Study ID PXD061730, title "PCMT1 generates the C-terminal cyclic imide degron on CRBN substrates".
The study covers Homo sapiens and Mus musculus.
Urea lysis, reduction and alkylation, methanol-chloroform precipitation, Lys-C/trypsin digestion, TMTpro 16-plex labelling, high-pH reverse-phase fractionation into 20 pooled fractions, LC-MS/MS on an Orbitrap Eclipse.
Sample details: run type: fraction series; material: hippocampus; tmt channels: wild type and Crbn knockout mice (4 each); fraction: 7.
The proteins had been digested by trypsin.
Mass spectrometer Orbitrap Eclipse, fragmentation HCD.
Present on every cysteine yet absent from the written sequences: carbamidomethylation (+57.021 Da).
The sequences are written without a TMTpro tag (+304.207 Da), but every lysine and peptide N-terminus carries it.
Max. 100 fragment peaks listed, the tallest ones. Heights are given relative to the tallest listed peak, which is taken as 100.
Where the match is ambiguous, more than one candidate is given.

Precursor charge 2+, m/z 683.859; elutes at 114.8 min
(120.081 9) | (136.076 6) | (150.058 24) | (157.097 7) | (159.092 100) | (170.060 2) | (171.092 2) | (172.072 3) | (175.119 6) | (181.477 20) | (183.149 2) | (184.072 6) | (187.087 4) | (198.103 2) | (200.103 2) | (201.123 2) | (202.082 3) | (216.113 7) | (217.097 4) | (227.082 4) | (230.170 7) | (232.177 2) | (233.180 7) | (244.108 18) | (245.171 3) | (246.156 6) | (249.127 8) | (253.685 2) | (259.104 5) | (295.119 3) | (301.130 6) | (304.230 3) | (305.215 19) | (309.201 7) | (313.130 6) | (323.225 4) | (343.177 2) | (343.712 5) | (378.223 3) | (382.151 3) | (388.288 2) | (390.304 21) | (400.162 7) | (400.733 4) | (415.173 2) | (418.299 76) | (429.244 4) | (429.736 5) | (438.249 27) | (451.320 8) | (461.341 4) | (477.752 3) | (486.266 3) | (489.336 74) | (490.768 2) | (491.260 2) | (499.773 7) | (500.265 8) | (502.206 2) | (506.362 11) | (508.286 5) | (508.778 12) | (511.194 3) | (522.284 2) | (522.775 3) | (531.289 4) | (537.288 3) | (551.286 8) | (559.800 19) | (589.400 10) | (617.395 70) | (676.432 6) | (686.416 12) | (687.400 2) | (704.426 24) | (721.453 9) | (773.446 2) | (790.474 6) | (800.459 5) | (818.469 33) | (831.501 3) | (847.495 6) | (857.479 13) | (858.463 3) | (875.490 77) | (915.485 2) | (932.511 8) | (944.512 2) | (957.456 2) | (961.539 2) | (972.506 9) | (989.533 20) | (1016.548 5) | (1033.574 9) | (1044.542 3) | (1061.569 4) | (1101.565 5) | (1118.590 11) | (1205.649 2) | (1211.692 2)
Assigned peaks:
y1 +M: 150.058
y2 +V: 249.127
b1 +L: 418.299
b2 +A: 489.336
b3 +Q: 617.395
b4 +S: 704.426
b5 +N: 818.469
b6 +G: 875.490
b7 +W: 1061.569
b8 +G: 1118.590
b4-H2O: 686.416
b4-NH3: 687.400
b5-H2O: 800.459
b6-H2O: 857.479
b6-NH3: 858.463
b7-NH3: 1044.542
b8-NH3: 1101.565
a1: 390.304
a2: 461.341
a3: 589.400
a4: 676.432
a5: 790.474
a6: 847.495
a7: 1033.574
int GV: 157.097
int NG: 172.072
int SN-H2O: 184.072
int AQ: 200.103
int SN: 202.082
int GW-CO: 216.113
int GW: 244.108
int SNG: 259.104
int GWG: 301.130
int WGV: 343.177
int NGWG: 415.173
imm W: 159.092
intact tag: 305.215
Candidates:
#1 LAQSNGWGVM, 99%
Modified residues: only the fixed ones
Molecular formula: C54[13C]7H96N14[15N]2O17S
Share of listed intensity explained: 66%
Backbone bonds with an ion: 9 of 9
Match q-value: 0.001
Measured neutral mass: 1365.703 Da
Termini: one end was not made by the enzyme